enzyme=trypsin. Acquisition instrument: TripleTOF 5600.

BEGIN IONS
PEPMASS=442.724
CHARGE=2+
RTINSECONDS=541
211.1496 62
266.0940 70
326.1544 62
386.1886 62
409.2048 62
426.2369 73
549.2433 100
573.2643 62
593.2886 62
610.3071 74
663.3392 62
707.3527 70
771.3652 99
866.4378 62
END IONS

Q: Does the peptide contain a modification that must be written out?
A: Yes, oxidation on M4.

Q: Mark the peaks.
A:
| m/z | ion |
|---|---|
| 426.24 | y3 +NHR |
| 771.37 | y6 +PTM(ox) |
| 386.19 | y6^2 |
| 211.15 | b2 +LP |
| 573.26 | b5 +TM(ox)N |
| 409.20 | y3-NH3 |
| 610.31 | y5-CH4SO |

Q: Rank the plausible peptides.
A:
1. LPTM(ox)NHR - 0.99

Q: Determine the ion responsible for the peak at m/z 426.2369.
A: mz=426.2369; ion=y3; description=the last 3 residues (NHR), charge 1+

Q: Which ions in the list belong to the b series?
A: b2 and b5.